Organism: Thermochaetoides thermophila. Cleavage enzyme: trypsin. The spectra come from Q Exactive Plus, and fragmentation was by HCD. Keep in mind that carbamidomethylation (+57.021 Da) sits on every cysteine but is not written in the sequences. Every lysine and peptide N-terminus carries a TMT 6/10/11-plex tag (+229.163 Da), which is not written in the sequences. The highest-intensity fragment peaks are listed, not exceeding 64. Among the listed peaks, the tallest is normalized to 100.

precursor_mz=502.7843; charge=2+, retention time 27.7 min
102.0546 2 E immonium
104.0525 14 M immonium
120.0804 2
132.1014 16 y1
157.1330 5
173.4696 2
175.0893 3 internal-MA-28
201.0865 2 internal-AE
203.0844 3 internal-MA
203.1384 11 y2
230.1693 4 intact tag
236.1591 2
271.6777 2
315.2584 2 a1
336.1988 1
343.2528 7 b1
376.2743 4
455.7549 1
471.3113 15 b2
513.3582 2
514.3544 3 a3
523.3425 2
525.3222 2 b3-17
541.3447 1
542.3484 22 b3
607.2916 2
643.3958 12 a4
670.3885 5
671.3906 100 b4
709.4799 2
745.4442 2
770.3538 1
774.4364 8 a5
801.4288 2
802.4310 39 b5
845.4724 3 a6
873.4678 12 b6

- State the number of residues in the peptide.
  Peptide length = 7 residues.

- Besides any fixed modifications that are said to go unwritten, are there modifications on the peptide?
  None.

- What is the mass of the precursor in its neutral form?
  1003.554 Da, where the mass equals 2 times (m/z − 1.00728).

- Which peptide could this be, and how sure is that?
  LQAEMAI
Estimated confidence: secure, 99%
Not ruled out: none

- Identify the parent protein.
  Vacuolar-sorting protein SNF7 (CTHT_0052810, G0SDS4, Chaetomium thermophilum), residues 214 to 220.

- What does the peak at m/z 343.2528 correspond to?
  The peak at m/z 343.2528 is assigned to b1, which represents the first residue (L), charge 1+.